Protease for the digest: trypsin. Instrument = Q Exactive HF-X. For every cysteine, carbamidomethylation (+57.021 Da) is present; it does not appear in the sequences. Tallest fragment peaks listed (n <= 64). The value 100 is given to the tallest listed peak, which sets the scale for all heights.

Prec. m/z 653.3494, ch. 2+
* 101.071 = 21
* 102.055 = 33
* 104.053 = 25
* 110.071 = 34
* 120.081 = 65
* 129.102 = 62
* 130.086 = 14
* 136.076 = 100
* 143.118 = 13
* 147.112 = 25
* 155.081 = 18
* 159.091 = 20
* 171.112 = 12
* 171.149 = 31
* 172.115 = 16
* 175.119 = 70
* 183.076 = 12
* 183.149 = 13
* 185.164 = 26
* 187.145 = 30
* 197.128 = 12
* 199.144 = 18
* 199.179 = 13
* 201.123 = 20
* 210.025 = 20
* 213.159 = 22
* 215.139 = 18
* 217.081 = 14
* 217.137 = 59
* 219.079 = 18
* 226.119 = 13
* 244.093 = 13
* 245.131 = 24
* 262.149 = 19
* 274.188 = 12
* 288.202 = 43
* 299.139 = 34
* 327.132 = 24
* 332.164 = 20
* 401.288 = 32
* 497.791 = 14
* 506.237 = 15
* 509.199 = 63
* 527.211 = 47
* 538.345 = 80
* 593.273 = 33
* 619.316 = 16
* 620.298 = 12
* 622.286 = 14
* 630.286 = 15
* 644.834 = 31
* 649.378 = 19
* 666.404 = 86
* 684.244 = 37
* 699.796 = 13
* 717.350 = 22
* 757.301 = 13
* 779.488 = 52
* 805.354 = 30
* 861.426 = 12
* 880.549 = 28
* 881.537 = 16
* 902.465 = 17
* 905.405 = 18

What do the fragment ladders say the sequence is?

The neutral mass is 1304.684 Da for the 2+ precursor at m/z 653.3494.

Reading from the C-terminal end, the y series starts at water plus a proton (19.018):
y1 175.119: +156.101 = R
y2 288.202: +113.083 = L/I
y3 401.288: +113.086 = L/I
y4 538.345: +137.057 = H
y5 666.404: +128.059 = Q
y6 779.488: +113.084 = L/I
y7 880.549: +101.061 = T
From the final y ion to the whole peptide (MH+): 425.14 = an unassigned stretch

b series read N-terminus first; origin at a proton (1.007):
b? 183.076: +182.069 = an unassigned stretch
b? 527.211: +344.135 = an unassigned stretch
b? 905.405: +378.194 = an unassigned stretch
Going from the last b ion to the whole peptide (MH+ minus water): 382.28 = an unassigned stretch

b 183.076 plus y 880.549 differs from the neutral mass plus two protons by 243.07 = tentatively D + Q, or E + N, order unknown

Reading, N- to C-terminus: (182.069 Da)(243.07 Da)TLQHLLR (unresolved stretches are given as masses). L is written for L/I.

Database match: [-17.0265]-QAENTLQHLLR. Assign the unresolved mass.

[-17.0265]-QA weighs 182.069, for the gap of 182.069.
EN weighs 243.086, for the gap of 243.07.
Its calculated mass is 1304.684 Da, and the precursor gives 1304.684.

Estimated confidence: almost certain
Ions assigned: 101.071 is Q immonium, 102.055 is E immonium, 110.071 is H immonium, 155.081 is a2, 175.119 is y1, 183.076 is b2, 288.202 is y2, 401.288 is y3, 497.791 is y8²⁺, 509.199 is b5-H2O, 527.211 is b5, 538.345 is y4, 622.286 is b6-H2O, 644.834 is prec-NH3²⁺, 649.378 is y5-NH3, 666.404 is y5, 779.488 is y6, 880.549 is y7, 905.405 is b8